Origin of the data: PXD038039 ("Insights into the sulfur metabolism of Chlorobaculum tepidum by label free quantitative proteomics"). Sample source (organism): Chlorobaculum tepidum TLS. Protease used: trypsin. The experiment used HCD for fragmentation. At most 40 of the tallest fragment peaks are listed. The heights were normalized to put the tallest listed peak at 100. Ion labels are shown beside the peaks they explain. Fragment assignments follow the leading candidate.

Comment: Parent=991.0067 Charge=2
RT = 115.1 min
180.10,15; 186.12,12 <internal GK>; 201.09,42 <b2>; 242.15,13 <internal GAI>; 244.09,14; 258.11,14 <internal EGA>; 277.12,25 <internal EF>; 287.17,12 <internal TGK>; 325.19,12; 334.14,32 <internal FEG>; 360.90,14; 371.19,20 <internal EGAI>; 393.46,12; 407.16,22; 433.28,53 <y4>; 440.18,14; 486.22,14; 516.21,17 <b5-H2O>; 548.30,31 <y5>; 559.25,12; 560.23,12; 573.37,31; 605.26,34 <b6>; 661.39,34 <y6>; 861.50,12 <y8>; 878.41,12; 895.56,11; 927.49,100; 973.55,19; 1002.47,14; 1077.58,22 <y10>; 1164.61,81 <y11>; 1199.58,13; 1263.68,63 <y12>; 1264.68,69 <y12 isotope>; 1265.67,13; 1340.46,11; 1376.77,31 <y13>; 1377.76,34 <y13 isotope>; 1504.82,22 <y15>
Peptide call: AEFEGAIVSSETVLDTGKK (confident, 99%)
Mods: none | Chemical formula: C86H141N21O32 | Calculated mass: 1980.0052 Da | Error: -3.2 ppm | Bond coverage: 10 of 18 | Protein match: Pentapeptide repeat family protein (CT0918, Q8KDX6) | Location: 343-361 | Organism: Chlorobaculum tepidum | Measured neutral mass: 1979.999 Da | Order taken from the database: A1-E2, F3-E4, G5-A6, S10-E11, T12-V13, T16-K19